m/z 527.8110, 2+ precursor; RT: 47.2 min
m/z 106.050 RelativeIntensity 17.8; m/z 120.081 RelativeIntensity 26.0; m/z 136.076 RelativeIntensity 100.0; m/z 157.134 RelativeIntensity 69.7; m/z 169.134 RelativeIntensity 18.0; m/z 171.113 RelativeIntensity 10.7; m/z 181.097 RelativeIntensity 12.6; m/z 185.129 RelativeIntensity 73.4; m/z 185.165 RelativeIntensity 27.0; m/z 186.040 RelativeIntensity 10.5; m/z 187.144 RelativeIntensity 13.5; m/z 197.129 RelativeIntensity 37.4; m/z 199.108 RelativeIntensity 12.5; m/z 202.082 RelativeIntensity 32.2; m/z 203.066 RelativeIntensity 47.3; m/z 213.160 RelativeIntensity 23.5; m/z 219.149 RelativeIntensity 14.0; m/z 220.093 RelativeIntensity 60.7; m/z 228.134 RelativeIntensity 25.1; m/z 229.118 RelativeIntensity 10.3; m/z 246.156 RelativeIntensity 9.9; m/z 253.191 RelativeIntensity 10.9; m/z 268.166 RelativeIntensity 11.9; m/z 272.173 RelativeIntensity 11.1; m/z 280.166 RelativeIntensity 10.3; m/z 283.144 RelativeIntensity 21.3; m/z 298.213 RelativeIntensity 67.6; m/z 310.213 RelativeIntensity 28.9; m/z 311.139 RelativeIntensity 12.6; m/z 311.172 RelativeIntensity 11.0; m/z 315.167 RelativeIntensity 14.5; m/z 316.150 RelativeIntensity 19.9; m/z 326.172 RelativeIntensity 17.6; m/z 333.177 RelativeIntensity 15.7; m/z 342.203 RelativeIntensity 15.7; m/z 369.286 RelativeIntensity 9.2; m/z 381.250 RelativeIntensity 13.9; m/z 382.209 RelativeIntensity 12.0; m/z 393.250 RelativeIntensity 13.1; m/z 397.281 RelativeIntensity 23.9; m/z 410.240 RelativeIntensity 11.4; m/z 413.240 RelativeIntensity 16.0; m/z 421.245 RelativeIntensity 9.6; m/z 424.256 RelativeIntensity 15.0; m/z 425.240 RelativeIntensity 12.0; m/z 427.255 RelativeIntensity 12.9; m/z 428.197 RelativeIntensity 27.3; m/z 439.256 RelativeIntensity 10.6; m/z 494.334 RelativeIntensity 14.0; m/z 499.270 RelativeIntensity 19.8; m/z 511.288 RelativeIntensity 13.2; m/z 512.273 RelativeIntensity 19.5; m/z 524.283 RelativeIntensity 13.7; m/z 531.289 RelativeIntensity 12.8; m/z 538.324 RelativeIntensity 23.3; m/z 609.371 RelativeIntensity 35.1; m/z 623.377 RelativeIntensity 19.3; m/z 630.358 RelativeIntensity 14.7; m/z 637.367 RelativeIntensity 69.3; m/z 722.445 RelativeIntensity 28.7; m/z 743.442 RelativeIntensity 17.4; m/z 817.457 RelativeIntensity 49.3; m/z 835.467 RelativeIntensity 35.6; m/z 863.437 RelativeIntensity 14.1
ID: ALLVEPVINS [0.99]
Elemental formula: C48H83N11O15; Monoisotopic mass: 1053.6070 Da; Error: +0.4 ppm; Cleavages seen: 7 of 9; Precursor neutral mass: 1053.607 Da
Fragment annotation: y1 (106.05) | a2 (157.13) | b2 (185.13) | y2-H2O (202.08) | y2-NH3 (203.07) | y2 (220.09) | b3 (298.21) | internal-PVI (310.21) | y3-H2O (315.17) | y3-NH3 (316.15) | internal-VEP (326.17) | y3 (333.18) | internal-LVE (342.20) | a4 (369.29) | b4 (397.28) | internal-PVIN (424.26) | internal-VEPV (425.24) | internal-LVEP (439.26) | y5-H2O (511.29) | y5-NH3 (512.27) | b6 (623.38) | b7 (722.45)

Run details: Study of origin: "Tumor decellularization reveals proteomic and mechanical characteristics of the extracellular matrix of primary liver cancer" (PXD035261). The material is from Homo sapiens. The digestion used trypsin. Spectra were recorded on Orbitrap Fusion Lumos using HCD fragmentation.